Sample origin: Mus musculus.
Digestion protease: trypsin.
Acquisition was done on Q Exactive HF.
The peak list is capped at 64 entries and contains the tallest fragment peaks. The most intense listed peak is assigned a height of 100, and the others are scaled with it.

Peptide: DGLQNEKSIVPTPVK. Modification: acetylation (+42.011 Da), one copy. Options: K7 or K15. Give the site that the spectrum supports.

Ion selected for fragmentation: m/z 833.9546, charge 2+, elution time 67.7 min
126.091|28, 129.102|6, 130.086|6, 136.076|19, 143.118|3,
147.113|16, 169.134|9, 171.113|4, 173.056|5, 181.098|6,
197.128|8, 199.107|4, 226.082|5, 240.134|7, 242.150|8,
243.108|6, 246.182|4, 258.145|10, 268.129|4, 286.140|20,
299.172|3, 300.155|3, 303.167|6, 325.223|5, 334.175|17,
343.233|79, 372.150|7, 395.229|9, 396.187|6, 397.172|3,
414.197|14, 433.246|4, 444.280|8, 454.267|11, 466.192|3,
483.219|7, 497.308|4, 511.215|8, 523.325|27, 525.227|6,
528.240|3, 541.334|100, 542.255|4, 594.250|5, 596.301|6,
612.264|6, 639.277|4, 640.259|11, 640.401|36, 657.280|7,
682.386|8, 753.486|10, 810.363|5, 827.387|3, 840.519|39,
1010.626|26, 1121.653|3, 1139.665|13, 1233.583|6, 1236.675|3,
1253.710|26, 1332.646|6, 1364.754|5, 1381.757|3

K7 is the modified position, so the peptide reads DGLQNEK(ac)SIVPTPVK. With the modification on K7 there is a fit to y_3 at 343.233, y_5 at 541.334 and y_8 at 840.519; with it on K15 there is not.

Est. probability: 0.99
Fragment matches:
147.11 y_1
246.18 y_2
343.23 y_3
444.28 y_4
541.33 y_5
640.40 y_6
753.49 y_7
840.52 y_8
1010.63 y_9
1139.67 y_10
1253.71 y_11
1381.76 y_12
173.06 b_2
286.14 b_3
414.20 b_4
528.24 b_5
657.28 b_6
827.39 b_7
129.10 y_1-H2O
130.09 y_1-NH3
325.22 y_3-H2O
523.33 y_5-H2O
1121.65 y_10-H2O
1236.68 y_11-NH3
682.39 y_12-H2O²⁺
268.13 b_3-H2O
396.19 b_4-H2O
397.17 b_4-NH3
511.22 b_5-NH3
639.28 b_6-H2O
640.26 b_6-NH3
810.36 b_7-NH3
258.15 a_3
169.13 internal-VP-CO
171.11 internal-GL
181.10 internal-PT-H2O
197.13 internal-VP
199.11 internal-PT
242.15 internal-LQ
243.11 internal-QN
299.17 internal-GLQ
300.16 internal-EK(ac)
372.15 internal-QNE
395.23 internal-VPTP
542.26 internal-QNEK(ac)
126.09 immonium K(ac)-NH3
143.12 immonium K(ac)